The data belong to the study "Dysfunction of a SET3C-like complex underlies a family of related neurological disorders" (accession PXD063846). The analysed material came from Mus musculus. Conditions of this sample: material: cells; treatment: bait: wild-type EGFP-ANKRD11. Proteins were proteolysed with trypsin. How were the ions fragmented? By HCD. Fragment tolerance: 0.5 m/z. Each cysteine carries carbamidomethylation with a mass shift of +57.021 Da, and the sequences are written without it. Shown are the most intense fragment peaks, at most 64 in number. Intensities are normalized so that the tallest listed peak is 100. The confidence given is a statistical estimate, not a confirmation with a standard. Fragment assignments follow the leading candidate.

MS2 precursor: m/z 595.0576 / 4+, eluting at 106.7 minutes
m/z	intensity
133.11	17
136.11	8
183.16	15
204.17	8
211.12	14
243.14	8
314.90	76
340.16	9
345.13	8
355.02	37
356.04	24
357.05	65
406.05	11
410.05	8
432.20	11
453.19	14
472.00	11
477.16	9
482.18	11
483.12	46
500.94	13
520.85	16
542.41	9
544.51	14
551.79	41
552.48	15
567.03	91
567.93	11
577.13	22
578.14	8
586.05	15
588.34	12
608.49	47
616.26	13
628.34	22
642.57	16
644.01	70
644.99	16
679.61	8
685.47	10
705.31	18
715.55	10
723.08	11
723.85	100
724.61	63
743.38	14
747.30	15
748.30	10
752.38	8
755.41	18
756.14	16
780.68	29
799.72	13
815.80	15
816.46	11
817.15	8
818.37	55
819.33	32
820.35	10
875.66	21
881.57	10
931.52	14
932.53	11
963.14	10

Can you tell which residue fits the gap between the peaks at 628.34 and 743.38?
Peak-to-peak difference 115.04; matches aspartate (D), residue mass 115.03.

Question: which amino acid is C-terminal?
R, arginine.

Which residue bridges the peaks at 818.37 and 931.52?
A difference of 113.15 is observed; it matches leucine or isoleucine (L/I), residue mass 113.08.

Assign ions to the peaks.
432.20  y3
628.34  y5
314.90  y5(2+)
743.38  y6
472.00  y8(2+)
551.79  y9(2+)
608.49  y10(2+)
644.01  y11(2+)
723.85  y12(2+)
483.12  y12(3+)
780.68  y13(2+)
520.85  y13(3+)
815.80  y14(2+)
544.51  y14(3+)
881.57  y15(2+)
963.14  y16(2+)
642.57  y16(3+)
211.12  b2
453.19  b4
616.26  b5
747.30  b6
818.37  b7
931.52  b8
875.66  b15(2+)
183.16  a2
588.34  a5 or y15(3+)
136.11  imm. Y
819.33  b7 isotope

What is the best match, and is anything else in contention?
LPLEYMAICALCAKDPVKER
Assignment confidence: 0.99